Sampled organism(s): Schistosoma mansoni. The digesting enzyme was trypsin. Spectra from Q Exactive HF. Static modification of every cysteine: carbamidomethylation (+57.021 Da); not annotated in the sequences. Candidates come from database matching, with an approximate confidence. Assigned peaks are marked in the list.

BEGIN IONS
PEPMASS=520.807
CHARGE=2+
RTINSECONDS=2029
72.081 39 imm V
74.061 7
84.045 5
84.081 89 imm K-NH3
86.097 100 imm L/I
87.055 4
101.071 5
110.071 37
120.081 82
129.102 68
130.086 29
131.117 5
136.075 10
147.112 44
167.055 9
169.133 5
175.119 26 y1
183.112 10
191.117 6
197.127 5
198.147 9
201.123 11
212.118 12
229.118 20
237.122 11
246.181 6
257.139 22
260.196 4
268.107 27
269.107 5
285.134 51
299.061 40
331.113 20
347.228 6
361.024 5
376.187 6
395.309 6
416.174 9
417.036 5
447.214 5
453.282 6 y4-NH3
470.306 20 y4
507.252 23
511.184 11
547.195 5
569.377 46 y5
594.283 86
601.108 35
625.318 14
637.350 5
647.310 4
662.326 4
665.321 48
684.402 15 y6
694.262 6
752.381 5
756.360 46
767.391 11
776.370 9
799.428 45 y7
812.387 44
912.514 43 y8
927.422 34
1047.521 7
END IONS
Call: KLDDVPVVR
Posterior probability: 99%
Modified residues: none | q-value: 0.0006 | Measured neutral mass: 1039.599 Da
Probably co-isolated: FHMYDTVK/2 at m/z 520.75, with y1 147.112, y2 246.181, b2 285.134, y3 347.228, b3 416.174, y5 625.318, b5 694.262, y6 756.360